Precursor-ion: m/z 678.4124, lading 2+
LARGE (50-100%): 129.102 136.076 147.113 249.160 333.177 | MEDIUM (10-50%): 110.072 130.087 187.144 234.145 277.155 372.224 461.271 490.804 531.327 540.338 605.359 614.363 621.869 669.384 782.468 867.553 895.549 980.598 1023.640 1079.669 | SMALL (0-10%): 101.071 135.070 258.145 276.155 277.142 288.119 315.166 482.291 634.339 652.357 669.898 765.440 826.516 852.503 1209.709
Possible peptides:
1. IYVHRLIKGEK	99%
Molecular formula: C63H106N18O15
Precursor error: +1.3 ppm
Share of listed intensity explained: 87%
Backbone bonds with an ion: 9 of 10
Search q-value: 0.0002
Protein match: Succinyl-CoA:3-ketoacid coenzyme A transferase 1, mitochondrial (Oxct1, Q9D0K2)
Stretches of unproven order: H4-R5
Peak assignments: imm H 110.072; y1-H2O+ 129.102; y1-NH3+ 130.087; imm Y 136.076; y1+ 147.113; a2+ 249.160; y2-H2O+ 258.145; y2+ 276.155; b2+ 277.155; y3-H2O+ 315.166; y3+ 333.177; y4+ 461.271; y8-NH3++ 482.291; y8++ 490.804; y9-H2O++ 531.327; y9++ 540.338; b10++ 605.359; y10++ 621.869; b5-NH3+ 652.357; b5+ 669.384; p-NH3++ 669.898; b6-NH3+ 765.440; b6+ 782.468; y7-NH3+ 826.516; a7+ 867.553; b7+ 895.549; y8+ 980.598; b8+ 1023.640; y9+ 1079.669; b10+ 1209.709

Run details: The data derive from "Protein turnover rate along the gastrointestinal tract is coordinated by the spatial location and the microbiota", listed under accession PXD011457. Biological source: Mus musculus. Conditions of this sample: fraction: SAX fraction pH 11. The protease here was trypsin. The fragmentation method was HCD.